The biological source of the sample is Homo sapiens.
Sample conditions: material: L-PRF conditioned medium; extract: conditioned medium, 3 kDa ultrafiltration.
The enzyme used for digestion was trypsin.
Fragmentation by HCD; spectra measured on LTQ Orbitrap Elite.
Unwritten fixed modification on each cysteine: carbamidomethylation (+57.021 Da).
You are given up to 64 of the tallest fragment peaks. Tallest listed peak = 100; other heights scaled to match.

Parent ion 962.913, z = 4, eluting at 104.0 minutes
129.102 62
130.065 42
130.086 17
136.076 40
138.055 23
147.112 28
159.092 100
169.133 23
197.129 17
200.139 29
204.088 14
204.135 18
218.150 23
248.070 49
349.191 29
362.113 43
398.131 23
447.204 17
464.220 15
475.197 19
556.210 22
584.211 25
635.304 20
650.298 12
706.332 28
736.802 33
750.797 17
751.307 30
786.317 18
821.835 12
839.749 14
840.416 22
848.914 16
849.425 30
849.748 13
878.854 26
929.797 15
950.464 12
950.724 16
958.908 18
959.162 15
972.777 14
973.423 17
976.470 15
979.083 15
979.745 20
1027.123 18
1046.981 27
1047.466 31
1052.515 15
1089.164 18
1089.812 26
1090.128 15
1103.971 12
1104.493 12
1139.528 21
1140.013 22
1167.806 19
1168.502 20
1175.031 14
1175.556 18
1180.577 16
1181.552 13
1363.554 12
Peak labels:
147.112  y1 +K
218.150  y2 +A
349.191  y3 +M
464.220  y4 +D
650.298  y5 +W
1046.981  y17^2
1139.528  y19^2 +AN
1175.031  y20^2 +A
972.777  y24^3
1027.123  y25^3 +Y
398.131  b5
584.211  b6 +W
750.797  b12^2
786.317  b13^2 +A
821.835  b14^2 +A
878.854  b15^2 +N
979.083  b25^3
129.102  y1-18
130.086  y1-17
200.139  y2-18
136.076  Y immonium
159.092  W immonium
Best hit: [Glu->pyro-Glu]-EDGGGWWYNRCHAANPNGRYYWGGQYTWDMAK
Reliability: doubtful
Other candidates: none in contention
Precursor neutral mass: 3847.623 Da